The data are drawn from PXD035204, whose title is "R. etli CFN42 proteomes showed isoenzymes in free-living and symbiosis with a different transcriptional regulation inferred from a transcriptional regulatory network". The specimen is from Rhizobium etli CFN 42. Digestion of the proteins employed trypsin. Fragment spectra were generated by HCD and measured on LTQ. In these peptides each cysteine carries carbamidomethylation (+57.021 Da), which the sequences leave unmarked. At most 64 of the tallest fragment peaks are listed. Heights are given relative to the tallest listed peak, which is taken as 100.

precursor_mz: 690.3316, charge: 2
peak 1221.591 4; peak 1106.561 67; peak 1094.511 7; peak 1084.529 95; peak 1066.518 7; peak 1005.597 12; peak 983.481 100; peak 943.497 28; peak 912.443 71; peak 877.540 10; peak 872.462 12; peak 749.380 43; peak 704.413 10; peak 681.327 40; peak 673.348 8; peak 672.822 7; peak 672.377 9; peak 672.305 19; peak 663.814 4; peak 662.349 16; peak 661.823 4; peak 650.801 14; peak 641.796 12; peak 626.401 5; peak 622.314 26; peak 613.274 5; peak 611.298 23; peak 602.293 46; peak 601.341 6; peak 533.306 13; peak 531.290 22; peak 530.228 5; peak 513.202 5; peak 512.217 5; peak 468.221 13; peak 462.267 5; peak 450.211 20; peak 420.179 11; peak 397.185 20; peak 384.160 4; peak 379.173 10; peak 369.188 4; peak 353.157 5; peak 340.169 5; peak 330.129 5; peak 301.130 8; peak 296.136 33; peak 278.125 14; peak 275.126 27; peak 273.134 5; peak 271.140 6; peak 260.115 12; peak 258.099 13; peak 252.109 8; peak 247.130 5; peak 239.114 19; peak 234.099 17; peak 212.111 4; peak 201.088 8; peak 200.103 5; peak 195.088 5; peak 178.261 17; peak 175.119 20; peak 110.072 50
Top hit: GTHTAYSEASSLR [0.99]
PTMs: none; Precursor mass error: +0.7 ppm; Matched intensity: 60%; Bond coverage: 10 of 12; Source protein: Probable transcriptional regulator protein, LacI family (RHE_CH03668, Q2K413); Location: 7-19; Species: Rhizobium etli; Neutral mass: 1378.649 Da
Matched peaks: H immonium at 110.072, y1+ at 175.119, EA internal at 201.088, TH internal at 239.114, b3-H2O+ at 278.125, b3+ at 296.136, a4+ at 369.188, b4-H2O+ at 379.173, b4+ at 397.185, b5-H2O+ at 450.211, y4+ at 462.267, b5+ at 468.221, y5+ at 533.306, y11-H2O++ at 602.293, y11++ at 611.298, b6-H2O+ at 613.274, y12++ at 661.823, y6+ at 662.349, precursor-H2O++ at 681.327, y7+ at 749.380, y8+ at 912.443, y9+ at 983.481, y10-H2O+ at 1066.518, y10+ at 1084.529, y11+ at 1221.591
Probably co-isolated: HHYAGVDNIAAGR (2+, m/z 690.84): b2+ at 275.126, y6+ at 601.341, y9+ at 872.462, y10+ at 943.497, y11+ at 1106.561